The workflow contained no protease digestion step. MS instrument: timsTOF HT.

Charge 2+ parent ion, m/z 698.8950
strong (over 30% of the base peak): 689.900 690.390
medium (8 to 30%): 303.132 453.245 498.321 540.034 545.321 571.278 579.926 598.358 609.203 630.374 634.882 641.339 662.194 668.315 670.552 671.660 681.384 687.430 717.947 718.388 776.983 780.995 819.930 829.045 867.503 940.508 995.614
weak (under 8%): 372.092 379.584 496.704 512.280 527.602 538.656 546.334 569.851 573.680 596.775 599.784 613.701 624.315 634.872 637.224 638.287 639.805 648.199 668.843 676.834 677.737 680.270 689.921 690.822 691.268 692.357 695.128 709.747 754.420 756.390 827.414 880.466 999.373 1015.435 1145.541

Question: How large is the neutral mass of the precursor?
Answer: 1395.775 Da [(m/z − 1.00728) × 2].

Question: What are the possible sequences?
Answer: QSSVKLLRPQGPS, 90%

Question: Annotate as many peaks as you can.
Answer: parent-17(2+) at 690.39, parent-18(2+) at 689.90, y6 at 641.34, y8 at 867.50, b3 at 303.13, y9 at 995.61, y6-17 at 624.32, b5-18 at 512.28, y12(2+) at 634.87, y7 at 754.42